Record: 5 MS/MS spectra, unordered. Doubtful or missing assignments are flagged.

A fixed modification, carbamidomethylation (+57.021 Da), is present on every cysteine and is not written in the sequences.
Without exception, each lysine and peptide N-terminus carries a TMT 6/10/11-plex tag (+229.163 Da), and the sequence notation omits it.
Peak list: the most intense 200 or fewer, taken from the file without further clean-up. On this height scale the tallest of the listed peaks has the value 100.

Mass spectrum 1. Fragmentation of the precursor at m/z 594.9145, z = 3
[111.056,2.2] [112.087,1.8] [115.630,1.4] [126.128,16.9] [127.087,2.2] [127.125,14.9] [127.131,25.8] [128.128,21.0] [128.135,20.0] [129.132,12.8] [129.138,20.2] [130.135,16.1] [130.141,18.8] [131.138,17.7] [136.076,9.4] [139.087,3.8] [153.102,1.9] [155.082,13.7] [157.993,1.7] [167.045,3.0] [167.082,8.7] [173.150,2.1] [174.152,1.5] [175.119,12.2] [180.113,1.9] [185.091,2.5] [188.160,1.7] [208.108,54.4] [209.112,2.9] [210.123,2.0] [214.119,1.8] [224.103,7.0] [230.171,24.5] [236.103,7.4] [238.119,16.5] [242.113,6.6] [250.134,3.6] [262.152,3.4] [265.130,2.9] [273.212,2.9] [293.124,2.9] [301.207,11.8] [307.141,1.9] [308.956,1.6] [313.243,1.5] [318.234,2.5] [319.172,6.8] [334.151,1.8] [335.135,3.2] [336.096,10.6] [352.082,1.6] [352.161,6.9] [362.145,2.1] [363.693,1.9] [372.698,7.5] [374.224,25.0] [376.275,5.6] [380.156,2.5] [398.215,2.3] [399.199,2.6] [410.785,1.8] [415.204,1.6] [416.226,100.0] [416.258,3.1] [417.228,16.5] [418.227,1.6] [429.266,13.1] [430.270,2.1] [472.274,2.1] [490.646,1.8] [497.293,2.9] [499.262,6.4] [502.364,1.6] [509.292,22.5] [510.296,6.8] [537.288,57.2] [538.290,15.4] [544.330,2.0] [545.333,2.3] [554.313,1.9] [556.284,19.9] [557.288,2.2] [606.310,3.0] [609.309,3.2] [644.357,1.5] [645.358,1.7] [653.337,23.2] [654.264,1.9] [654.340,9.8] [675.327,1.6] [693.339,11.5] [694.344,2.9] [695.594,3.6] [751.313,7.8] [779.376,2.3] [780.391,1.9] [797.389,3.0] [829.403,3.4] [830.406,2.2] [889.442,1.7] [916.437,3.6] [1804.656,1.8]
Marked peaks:
y1 +R: 175.12
y2 +S: 262.15
y3 +G: 319.17
y4 +P: 416.23
y6 +GT[Phospho]: 654.26
y7 +P: 751.31
b2 +SG: 374.22
b3 +Y: 537.29
y4-H2O: 398.22
y4-NH3: 399.20
y5-H3PO4: 499.26
y5-H3PO4²⁺: 250.13
y6-H3PO4: 556.28
y7-H3PO4: 653.34
y9-H3PO4: 797.39
b4-H2O: 606.31
b5-H3PO4: 693.34
a3: 509.29
int. PG-CO: 127.09
int. PG: 155.08
int. SP-H2O: 167.08
int. SP: 185.09
int. PGS-H2O: 224.10
int. PGS: 242.11
int. PGT[Phospho]: 336.10
imm. R-NH3: 112.09
imm. Y: 136.08
cleaved tag: 230.17
reporter: 126.13
reporter: 127.13
reporter: 127.13
reporter: 128.13
reporter: 128.14
reporter: 129.13
reporter: 129.14
reporter: 130.14
reporter: 130.14
reporter: 131.14
y4 M+1: 417.23
y4 M+2: 418.23
a3 M+1: 510.30
b3 M+1: 538.29
y6-H3PO4 M+1: 557.29
y7-H3PO4 M+1: 654.34
b5-H3PO4 M+1: 694.34
Candidate: SGYSS[Phospho]PGSPGT[Phospho]PGSR, probability 65%; alternatively SGYSSPGS[Phospho]PGT[Phospho]PGSR, probability 20%; alternatively SGYS[Phospho]SPGSPGT[Phospho]PGSR, probability 10%
These differ only in where the modification sits.

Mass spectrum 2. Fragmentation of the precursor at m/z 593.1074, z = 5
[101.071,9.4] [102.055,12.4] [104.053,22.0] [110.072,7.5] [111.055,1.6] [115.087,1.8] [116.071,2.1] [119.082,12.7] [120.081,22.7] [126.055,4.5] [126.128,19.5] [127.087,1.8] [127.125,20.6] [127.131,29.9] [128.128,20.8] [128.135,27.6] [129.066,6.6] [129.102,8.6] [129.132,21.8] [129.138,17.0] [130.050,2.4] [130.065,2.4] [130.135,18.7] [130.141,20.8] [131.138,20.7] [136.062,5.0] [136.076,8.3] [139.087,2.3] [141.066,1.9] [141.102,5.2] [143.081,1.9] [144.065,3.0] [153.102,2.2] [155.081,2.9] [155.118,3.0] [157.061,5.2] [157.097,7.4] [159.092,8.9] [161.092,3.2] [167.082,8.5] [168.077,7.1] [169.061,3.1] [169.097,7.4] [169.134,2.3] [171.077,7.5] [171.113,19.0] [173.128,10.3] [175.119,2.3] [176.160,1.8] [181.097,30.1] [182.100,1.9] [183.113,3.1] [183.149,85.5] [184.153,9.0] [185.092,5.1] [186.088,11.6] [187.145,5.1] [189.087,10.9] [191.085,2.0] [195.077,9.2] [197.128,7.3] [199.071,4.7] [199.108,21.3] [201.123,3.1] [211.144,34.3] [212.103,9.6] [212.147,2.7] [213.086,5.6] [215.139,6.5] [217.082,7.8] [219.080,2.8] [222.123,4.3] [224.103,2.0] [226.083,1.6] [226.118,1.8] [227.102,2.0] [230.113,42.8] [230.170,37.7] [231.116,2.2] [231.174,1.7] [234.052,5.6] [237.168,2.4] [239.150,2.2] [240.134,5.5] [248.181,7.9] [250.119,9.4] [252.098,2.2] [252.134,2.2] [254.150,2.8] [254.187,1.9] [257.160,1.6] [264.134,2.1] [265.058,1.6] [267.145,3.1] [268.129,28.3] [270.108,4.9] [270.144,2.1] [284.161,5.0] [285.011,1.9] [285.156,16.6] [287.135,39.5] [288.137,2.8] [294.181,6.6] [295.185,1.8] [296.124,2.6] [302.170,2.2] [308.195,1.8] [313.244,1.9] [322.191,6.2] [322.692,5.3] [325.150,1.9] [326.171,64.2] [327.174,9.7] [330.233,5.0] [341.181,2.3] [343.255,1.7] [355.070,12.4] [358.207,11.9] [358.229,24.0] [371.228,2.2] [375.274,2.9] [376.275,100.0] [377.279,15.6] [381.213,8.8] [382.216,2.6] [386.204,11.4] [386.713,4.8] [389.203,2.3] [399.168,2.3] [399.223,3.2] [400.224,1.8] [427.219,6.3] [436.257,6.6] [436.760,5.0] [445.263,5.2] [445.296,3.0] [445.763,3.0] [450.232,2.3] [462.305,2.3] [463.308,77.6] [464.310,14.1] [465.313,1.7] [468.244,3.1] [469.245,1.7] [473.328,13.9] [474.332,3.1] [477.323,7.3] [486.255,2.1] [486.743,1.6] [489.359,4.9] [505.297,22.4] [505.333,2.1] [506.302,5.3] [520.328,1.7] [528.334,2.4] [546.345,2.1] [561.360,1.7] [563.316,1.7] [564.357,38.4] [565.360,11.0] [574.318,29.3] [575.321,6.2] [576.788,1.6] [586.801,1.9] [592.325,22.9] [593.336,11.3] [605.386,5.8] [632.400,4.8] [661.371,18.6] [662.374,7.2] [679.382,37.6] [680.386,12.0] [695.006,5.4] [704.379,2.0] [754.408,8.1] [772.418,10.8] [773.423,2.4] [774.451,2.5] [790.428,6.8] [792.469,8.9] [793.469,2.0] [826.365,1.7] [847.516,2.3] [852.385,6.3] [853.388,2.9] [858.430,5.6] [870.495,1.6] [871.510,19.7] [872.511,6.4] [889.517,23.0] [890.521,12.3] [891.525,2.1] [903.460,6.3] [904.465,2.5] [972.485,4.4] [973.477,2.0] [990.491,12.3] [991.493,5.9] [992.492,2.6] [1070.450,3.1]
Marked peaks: no assignments
Candidate: none found

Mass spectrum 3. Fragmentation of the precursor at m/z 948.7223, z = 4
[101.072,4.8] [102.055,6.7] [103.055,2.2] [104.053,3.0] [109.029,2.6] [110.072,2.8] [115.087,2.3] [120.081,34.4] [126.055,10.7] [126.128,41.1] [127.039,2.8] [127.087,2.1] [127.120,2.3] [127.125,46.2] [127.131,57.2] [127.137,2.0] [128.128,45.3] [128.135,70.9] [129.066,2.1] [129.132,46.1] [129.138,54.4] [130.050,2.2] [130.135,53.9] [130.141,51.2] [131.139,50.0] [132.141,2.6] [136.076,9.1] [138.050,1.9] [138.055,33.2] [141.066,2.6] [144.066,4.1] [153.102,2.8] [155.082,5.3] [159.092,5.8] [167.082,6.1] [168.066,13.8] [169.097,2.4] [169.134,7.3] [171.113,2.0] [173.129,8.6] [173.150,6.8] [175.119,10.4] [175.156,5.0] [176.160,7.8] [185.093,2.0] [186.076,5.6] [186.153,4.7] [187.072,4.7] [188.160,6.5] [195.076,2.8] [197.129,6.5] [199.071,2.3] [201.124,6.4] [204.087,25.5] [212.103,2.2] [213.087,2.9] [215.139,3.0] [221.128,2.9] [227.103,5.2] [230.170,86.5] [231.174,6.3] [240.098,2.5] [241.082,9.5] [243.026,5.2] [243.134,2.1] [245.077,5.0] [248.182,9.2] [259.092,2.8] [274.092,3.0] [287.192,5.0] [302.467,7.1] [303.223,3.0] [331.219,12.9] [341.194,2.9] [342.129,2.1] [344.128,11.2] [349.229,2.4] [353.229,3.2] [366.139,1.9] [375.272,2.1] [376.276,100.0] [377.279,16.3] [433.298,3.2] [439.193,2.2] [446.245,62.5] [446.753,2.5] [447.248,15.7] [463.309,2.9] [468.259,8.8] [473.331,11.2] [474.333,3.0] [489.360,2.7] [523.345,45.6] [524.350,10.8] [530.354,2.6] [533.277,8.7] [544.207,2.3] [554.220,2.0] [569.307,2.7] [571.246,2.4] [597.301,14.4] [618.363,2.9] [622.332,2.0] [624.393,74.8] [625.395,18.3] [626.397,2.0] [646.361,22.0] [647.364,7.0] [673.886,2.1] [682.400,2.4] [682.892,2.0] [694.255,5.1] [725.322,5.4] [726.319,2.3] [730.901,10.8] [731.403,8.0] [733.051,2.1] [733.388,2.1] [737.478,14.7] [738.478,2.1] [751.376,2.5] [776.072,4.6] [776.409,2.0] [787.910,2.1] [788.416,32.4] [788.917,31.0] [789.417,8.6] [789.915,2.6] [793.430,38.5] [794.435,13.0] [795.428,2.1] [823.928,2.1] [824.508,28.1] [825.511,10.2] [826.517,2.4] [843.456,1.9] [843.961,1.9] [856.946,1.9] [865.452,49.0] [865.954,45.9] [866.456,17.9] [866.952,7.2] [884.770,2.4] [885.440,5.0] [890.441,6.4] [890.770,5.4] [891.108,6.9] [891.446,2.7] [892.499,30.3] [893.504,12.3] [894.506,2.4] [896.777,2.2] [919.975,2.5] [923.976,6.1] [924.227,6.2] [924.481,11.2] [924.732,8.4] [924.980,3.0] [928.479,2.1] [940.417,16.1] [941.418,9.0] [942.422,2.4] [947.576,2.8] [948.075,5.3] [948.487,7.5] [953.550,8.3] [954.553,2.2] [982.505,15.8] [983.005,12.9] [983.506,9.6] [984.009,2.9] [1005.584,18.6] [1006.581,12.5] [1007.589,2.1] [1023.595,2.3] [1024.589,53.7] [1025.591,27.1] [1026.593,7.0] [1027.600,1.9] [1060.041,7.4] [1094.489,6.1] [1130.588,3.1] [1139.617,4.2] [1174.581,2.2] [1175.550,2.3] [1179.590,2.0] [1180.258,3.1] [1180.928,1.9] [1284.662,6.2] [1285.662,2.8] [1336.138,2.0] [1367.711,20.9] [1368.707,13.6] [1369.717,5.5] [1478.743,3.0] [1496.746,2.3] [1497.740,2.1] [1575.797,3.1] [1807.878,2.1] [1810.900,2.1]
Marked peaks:
y1 +K: 376.28
y2 +F: 523.35
y3 +T: 624.39
y4 +I: 737.48
y5 +S: 824.51
y6 +E: 953.55
y7 +A: 1024.59
y8 +D: 1139.62
y10 +PM: 1367.71
y11 +E: 1496.75
y15²⁺: 982.51
b1 +T: 331.22
b2 +D: 446.25
b3 +S: 533.28
b4 +L: 646.36
b5 +F: 793.43
b6 +V: 892.50
b7 +L: 1005.58
b11²⁺: 730.90
b12²⁺ +D: 788.42
b13²⁺ +A: 823.93
y11-H2O: 1478.74
b14-H3PO4²⁺: 865.45
a1: 303.22
a4: 618.36
p-H3PO4⁴⁺: 923.98
int. PS-H2O: 167.08
int. PV-CO: 169.13
int. SL-CO: 173.13
int. PS: 185.09
int. DA: 187.07
int. PV: 197.13
int. SL: 201.12
int. IT: 215.14
int. EP: 227.10
int. DE: 245.08
int. PSR: 341.19
int. DEP: 342.13
int. PMD: 344.13
int. PVR: 353.23
int. PVRD: 468.26
int. PMDAE: 544.21
int. PSRDD: 571.25
int. PVRDE: 597.30
imm. E: 102.06
imm. M: 104.05
imm. F: 120.08
cleaved tag: 230.17
reporter: 126.13
reporter: 127.12
reporter: 127.13
reporter: 127.13
reporter: 127.14
reporter: 128.13
reporter: 128.14
reporter: 129.13
reporter: 129.14
reporter: 130.14
reporter: 130.14
reporter: 131.14
reporter M+1: 132.14
cleaved tag M+1: 231.17
y1 M+1: 377.28
b2 M+1: 447.25
y2 M+1: 524.35
y3 M+1: 625.40
y3 M+2: 626.40
b4 M+1: 647.36
b11²⁺ M+1: 731.40
y4 M+1: 738.48
b12²⁺ M+1: 788.92
b12²⁺ M+2: 789.42
b12²⁺ M+3: 789.92
b5 M+1: 794.44
b5 M+2: 795.43
y5 M+1: 825.51
y5 M+2: 826.52
b14-H3PO4²⁺ M+1: 865.95
b14-H3PO4²⁺ M+2: 866.46
b14-H3PO4²⁺ M+3: 866.95
b6 M+1: 893.50
b6 M+2: 894.51
p-H3PO4⁴⁺ M+1: 924.23
p-H3PO4⁴⁺ M+2: 924.48
p-H3PO4⁴⁺ M+3: 924.73
y6 M+1: 954.55
y15²⁺ M+1: 983.01
y15²⁺ M+2: 983.51
y15²⁺ M+3: 984.01
b7 M+1: 1006.58
b7 M+2: 1007.59
y7 M+1: 1025.59
y7 M+2: 1026.59
y7 M+3: 1027.60
y10 M+1: 1368.71
y10 M+2: 1369.72
y11 M+1: 1497.74
Candidate: TDSLFVLPSRDDAT[Phospho]PVRDEPMDAESITFK with an M+1 precursor, probability 99%
Mods: phosphorylation on T14
Molecular formula: C157[13C]8H263N38[15N]2O57PS
Cleavages seen: 21 of 28

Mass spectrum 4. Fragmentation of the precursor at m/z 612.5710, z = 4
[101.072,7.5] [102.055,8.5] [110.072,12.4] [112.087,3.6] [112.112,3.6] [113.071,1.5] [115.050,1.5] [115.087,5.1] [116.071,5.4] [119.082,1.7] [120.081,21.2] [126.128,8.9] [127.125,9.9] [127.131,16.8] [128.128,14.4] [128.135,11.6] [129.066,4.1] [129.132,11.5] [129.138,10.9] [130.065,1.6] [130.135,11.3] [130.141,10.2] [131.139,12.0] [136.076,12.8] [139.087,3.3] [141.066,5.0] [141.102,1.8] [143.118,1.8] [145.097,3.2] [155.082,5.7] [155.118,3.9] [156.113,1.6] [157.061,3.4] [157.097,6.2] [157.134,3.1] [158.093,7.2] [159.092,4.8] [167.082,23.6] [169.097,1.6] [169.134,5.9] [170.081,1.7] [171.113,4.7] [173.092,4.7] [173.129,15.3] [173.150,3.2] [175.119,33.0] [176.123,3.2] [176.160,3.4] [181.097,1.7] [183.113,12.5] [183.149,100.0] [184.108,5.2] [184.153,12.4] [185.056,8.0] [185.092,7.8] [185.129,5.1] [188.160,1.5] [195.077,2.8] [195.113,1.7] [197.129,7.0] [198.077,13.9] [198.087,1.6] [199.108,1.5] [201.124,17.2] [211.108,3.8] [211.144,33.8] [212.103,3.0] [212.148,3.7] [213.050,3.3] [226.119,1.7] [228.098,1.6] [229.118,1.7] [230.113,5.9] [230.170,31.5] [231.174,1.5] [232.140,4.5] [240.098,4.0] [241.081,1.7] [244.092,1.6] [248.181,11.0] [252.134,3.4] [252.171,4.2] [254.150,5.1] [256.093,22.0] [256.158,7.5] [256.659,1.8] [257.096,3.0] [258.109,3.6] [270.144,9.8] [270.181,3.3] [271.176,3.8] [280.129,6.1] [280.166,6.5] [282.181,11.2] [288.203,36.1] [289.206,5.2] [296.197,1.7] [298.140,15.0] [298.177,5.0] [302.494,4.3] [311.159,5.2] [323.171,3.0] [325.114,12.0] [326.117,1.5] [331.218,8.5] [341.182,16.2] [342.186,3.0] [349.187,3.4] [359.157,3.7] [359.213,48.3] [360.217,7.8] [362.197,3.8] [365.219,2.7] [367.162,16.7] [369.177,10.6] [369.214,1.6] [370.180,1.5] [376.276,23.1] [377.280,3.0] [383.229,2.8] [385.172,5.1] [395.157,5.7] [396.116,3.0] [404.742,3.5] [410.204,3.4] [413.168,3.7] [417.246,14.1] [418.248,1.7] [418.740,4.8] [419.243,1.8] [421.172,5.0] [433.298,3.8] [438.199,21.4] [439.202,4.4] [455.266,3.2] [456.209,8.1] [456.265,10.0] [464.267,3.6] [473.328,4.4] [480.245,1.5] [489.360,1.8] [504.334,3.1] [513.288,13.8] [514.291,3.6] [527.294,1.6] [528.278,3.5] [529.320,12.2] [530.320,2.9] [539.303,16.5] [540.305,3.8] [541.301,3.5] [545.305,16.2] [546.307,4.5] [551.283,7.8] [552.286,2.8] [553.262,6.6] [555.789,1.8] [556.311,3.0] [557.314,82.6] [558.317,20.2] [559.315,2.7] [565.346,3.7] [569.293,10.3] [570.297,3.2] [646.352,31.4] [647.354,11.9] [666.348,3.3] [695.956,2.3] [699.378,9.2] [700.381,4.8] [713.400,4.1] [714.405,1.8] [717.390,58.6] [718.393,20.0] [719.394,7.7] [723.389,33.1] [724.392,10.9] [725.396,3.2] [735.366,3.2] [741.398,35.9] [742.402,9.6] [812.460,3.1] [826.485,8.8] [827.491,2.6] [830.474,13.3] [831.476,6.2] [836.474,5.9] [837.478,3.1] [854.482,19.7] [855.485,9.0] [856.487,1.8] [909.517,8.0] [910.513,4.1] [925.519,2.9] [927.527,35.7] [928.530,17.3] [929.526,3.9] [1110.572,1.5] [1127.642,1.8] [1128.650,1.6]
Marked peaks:
y1 +R: 175.12
y2 +L: 288.20
y3 +E: 417.25
y4 +Q: 545.31
y5 +T: 646.35
y6 +A: 717.39
y7 +I: 830.47
y8 +P: 927.53
y8²⁺: 464.27
y10 +SL: 1127.64
b1 +E: 359.21
b2 +P: 456.27
b3 +T: 557.31
b5 +PS: 741.40
b6 +I: 854.48
b7 +A: 925.52
y1-NH3: 158.09
y2-NH3: 271.18
y4-H2O: 527.29
y4-NH3: 528.28
y6-H2O: 699.38
y7-H2O: 812.46
y8-H2O: 909.52
y8-H2O²⁺: 455.27
b3-H2O: 539.30
b5-H2O: 723.39
b6-H2O: 836.47
a1: 331.22
a3: 529.32
a5: 713.40
a6: 826.49
int. AT-CO: 145.10
int. AT-H2O: 155.08
int. PS-CO: 157.10
int. IA-CO: 157.13
int. PS-H2O: 167.08
int. PT-CO: 171.11
int. AT: 173.09
int. SI-CO: 173.13
int. PT-H2O: 181.10
int. SI-H2O: 183.11
int. LP-CO: 183.15
int. PS: 185.09
int. IA: 185.13
int. PT: 199.11
int. SI: 201.12
int. LP: 211.14
int. TQ-H2O: 212.10
int. DI: 229.12
int. TQ: 230.11
int. QE-H2O: 240.10
int. QE: 258.11
int. PSI-H2O: 280.17
int. PIA: 282.18
int. PSI: 298.18
int. TQE: 359.16
int. PSIA: 369.21
int. PIAT: 383.23
int. S[Phospho]DI: 396.12
imm. Q: 101.07
imm. E: 102.06
imm. R-NH3: 112.09
cleaved tag: 230.17
reporter: 126.13
reporter: 127.13
reporter: 127.13
reporter: 128.13
reporter: 128.14
reporter: 129.13
reporter: 129.14
reporter: 130.14
reporter: 130.14
reporter: 131.14
y1 M+1: 176.12
int. LP-CO M+1: 184.15
int. LP M+1: 212.15
cleaved tag M+1: 231.17
y2 M+1: 289.21
b1 M+1: 360.22
y3 M+1: 418.25
a3 M+1: 530.32
b3-H2O M+1: 540.31
y4 M+1: 546.31
b3 M+1: 558.32
b3 M+2: 559.32
y5 M+1: 647.35
y6-H2O M+1: 700.38
a5 M+1: 714.41
y6 M+1: 718.39
y6 M+2: 719.39
b5-H2O M+1: 724.39
b5-H2O M+2: 725.40
b5 M+1: 742.40
a6 M+1: 827.49
y7 M+1: 831.48
b6-H2O M+1: 837.48
b6 M+1: 855.49
b6 M+2: 856.49
y8-H2O M+1: 910.51
y8 M+1: 928.53
y8 M+2: 929.53
y10 M+1: 1128.65
Candidate: EPTPSIAS[Phospho]DISLPIATQELR, probability 55%; alternatively EPTPSIASDIS[Phospho]LPIATQELR, probability 35%; alternatively EPTPS[Phospho]IASDISLPIATQELR, probability 5%
These differ only in where the modification sits.

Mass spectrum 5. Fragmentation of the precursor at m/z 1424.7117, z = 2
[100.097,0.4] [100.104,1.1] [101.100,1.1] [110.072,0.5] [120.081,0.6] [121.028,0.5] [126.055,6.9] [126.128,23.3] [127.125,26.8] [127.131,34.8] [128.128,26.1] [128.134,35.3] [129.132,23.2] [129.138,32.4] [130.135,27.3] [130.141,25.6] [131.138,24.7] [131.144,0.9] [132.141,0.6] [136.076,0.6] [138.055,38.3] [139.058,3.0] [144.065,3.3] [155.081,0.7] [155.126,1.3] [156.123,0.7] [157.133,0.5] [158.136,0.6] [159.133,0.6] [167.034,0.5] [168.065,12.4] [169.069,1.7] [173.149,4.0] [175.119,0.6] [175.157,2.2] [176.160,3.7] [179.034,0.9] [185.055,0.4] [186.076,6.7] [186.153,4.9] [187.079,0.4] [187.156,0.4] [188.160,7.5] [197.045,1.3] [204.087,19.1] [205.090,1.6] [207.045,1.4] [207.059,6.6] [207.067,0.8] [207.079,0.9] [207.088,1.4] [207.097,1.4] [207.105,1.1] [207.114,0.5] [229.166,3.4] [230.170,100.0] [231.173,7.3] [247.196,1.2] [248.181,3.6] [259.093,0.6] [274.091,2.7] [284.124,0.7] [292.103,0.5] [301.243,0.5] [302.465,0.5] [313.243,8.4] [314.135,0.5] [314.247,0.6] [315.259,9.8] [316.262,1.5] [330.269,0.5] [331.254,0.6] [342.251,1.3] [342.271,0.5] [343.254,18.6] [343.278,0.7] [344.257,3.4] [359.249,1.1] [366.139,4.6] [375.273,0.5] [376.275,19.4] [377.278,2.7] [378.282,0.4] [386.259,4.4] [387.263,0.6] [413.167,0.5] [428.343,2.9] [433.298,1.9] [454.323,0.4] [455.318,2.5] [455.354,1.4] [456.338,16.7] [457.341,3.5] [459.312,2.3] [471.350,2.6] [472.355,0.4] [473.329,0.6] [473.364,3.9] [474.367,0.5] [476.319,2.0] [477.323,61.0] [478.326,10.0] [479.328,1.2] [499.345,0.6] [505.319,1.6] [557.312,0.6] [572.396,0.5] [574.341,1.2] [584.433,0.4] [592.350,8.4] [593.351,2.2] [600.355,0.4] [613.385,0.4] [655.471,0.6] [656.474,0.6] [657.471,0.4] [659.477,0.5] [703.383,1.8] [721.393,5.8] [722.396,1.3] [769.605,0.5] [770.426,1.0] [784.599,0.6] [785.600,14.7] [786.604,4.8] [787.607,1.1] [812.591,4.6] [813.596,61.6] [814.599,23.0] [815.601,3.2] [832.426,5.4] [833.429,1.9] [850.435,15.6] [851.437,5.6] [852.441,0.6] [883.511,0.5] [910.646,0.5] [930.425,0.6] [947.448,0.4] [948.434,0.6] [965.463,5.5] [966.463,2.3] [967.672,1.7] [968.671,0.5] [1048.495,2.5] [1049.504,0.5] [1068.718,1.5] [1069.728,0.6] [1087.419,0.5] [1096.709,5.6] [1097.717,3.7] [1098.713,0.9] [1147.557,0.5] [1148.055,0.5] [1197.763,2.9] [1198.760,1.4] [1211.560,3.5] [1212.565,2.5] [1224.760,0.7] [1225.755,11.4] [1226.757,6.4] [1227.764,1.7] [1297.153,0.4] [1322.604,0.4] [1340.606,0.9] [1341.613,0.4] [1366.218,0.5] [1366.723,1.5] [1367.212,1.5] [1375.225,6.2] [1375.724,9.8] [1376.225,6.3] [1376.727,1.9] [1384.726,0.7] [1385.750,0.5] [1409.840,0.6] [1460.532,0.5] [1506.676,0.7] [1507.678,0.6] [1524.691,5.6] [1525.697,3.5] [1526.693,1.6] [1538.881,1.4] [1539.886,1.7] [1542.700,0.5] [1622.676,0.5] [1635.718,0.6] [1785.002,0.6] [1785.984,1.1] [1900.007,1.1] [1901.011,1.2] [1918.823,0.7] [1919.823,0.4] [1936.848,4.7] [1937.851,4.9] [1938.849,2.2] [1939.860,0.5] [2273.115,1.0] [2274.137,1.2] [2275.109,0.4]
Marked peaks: no assignments
Candidate: unassigned

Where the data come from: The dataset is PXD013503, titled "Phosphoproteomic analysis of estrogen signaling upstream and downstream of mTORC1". Sample from Homo sapiens. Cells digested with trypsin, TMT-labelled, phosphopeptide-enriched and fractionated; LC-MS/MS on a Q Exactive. Instrument for these spectra: Q Exactive.